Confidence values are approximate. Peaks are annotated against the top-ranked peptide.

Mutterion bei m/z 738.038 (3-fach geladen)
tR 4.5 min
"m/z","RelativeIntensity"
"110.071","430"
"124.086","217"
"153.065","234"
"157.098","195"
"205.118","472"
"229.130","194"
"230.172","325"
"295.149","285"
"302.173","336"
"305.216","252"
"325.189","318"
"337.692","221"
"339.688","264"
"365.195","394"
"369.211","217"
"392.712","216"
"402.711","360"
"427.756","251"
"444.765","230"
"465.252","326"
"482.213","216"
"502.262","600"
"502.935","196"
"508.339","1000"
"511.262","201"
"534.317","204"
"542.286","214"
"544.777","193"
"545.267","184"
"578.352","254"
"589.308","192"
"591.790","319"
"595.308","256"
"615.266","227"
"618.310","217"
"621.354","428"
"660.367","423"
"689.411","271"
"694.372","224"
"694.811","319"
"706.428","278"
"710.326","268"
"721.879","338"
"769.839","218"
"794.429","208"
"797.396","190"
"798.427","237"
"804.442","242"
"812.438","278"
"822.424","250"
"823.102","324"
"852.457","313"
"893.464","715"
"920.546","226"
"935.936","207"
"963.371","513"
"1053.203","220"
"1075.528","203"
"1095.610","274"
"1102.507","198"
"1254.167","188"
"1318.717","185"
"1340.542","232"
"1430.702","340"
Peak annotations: y2 (205.118) | b3 (534.317) | b4 (621.354) | b7 (822.424) | b8 (893.464) | b5-H2O (660.367) | a7 (794.429) | cleaved tag (305.216)
Putative peptide: [TMTpro]-ASASGSGAQVGGPISSGSSASSV
Estimated probability: 60%
Observed mass: 2211.092 Da

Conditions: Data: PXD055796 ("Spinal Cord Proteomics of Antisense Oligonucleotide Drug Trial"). The sample analysed here came from Homo sapiens. Sample details: run type: fraction series; material: spinal cord tissue; extract: high-pH reversed-phase peptide fraction; fraction: 60. The proteins had been digested by trypsin. Fragmentation was carried out by HCD, with Orbitrap Astral as the instrument.